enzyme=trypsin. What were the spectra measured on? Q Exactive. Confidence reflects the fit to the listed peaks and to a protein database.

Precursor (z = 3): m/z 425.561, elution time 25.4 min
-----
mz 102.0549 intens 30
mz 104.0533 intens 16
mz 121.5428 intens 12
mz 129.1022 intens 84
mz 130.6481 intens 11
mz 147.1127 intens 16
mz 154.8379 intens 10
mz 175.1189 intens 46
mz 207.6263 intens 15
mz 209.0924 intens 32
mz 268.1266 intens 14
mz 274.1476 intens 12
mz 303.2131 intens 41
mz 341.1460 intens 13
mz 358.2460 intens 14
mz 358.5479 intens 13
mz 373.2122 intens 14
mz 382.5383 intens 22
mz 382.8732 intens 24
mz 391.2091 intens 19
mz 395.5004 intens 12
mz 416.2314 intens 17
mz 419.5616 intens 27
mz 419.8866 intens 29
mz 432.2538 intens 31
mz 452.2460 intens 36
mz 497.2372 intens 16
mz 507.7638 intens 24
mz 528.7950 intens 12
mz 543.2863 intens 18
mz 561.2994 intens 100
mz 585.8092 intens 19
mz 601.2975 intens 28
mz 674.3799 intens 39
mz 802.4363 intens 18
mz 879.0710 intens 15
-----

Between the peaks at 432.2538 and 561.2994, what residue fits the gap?
The interval measures 129.0456 and matches glutamate (E), residue mass 129.0426.

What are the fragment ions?
y1 175.1189
y2 303.2131
y3 432.2538
y4 561.2994
y5 674.3799
y6 2+ 373.2122
y7 802.4363
y8 2+ 452.2460
b6 601.2975
y3-H2O 2+ 207.6263
y4-H2O 543.2863
y9-H2O 2+ 507.7638
p-H2O 3+ 419.5616
p-NH3 3+ 419.8866
immonium E 102.0549

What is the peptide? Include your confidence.
NKETGALEEKR
Est. probability: 98%

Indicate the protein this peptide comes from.
Uncharacterized protein (C4B63_11g81, A0A2V2VQK2, Trypanosoma cruzi), residues 195 to 205 (other genes whose proteins hold it: 3).